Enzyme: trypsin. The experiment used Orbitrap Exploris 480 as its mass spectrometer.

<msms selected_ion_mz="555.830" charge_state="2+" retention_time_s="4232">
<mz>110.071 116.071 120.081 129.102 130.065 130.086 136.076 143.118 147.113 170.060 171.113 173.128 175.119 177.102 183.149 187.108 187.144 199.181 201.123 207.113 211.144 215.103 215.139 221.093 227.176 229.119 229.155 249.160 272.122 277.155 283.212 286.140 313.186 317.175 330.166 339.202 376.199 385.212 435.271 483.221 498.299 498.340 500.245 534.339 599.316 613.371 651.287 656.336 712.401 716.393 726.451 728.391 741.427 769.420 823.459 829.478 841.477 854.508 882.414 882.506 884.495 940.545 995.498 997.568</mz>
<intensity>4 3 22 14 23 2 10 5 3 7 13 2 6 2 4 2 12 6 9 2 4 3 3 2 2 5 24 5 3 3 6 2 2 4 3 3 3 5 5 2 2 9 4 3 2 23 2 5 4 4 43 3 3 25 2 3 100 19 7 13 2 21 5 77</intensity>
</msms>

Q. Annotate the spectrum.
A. 229.155 y2 +PL, 498.340 y4 +RL, 613.371 y5 +D, 726.451 y6 +L, 841.477 y7 +D, 940.545 y8 +V, 997.568 y9 +G, 171.113 b2 +LG, 385.212 b4 +VD, 769.420 b7 +LDR, 882.506 b8 +L, 211.144 y2-18, 143.118 a2, 741.427 a7, 854.508 a8, 187.108 int VD-28, 201.123 int DL-28, 215.103 int VD, 229.119 int DL, 272.122 int GVD, 500.245 int DLDR

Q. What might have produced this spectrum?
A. LGVDLDRLPL (high)